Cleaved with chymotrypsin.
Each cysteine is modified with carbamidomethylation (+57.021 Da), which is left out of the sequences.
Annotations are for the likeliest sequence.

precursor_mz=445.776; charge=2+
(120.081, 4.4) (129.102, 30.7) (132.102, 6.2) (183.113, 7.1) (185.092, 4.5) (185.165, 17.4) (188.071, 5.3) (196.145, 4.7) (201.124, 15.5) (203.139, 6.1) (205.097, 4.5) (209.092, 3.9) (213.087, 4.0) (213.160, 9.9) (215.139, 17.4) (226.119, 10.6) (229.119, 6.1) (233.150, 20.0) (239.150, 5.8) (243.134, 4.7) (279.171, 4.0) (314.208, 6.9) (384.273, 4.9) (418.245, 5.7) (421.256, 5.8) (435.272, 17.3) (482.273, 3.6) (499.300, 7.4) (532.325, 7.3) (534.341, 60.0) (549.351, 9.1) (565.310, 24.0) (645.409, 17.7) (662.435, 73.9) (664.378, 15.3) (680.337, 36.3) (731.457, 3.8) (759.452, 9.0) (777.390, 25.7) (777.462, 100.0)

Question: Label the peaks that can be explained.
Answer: {"777.462": "y6", "662.435": "y5", "534.341": "y4", "645.409": "y5-NH3", "435.272": "y3", "201.124": "a2", "759.452": "b6", "499.300": "internal-DKVR", "132.102": "y1", "229.119": "b2", "418.245": "y3-NH3", "384.273": "internal-KVR", "120.081": "imm F", "279.171": "y2", "731.457": "a6"}

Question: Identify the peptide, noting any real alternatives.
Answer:
1) IDKVRFL 99%

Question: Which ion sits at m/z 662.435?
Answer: The peak at m/z 662.435 is assigned to y5, which represents the last 5 residues (KVRFL), charge 1+.